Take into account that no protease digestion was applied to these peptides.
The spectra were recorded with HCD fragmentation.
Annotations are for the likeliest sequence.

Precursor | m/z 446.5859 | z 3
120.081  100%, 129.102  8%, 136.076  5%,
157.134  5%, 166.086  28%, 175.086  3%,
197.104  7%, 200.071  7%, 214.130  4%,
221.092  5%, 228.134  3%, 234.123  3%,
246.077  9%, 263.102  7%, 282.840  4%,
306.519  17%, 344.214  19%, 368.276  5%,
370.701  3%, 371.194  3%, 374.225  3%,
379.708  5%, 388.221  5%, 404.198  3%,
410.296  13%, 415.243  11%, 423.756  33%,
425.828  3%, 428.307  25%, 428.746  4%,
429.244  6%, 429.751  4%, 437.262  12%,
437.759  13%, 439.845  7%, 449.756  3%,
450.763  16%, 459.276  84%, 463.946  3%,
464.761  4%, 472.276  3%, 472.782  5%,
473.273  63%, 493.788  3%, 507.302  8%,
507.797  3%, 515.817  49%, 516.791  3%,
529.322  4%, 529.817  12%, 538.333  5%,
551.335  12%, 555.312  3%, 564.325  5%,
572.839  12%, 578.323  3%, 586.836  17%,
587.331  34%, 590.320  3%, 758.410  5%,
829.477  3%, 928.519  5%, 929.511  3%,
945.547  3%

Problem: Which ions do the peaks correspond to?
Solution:
166.086  y1 +F
214.130  b2 +GR
590.320  b5 +YGR
388.221  b7²⁺ +KG
437.759  b8²⁺ +V
945.547  b9 +A
473.273  b9²⁺
529.817  b10²⁺ +I
586.836  b11²⁺ +N
263.102  y2-NH3
197.104  b2-NH3
758.410  b7-NH3
379.708  b7-NH3²⁺
428.746  b8-H2O²⁺
429.244  b8-NH3²⁺
928.519  b9-NH3
464.761  b9-NH3²⁺
578.323  b11-NH3²⁺
228.134  internal-GVA
120.081  Imm-F
136.076  Imm-Y

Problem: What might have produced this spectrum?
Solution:
* GRYGRKGVAINF - very strong, 99%

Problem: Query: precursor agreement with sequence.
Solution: Taking 446.5861 as the calculated m/z, the error equals -0.4 ppm.

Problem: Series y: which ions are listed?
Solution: y1.

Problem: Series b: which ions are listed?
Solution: b2, b5, b7, b8, b9, b10 and b11.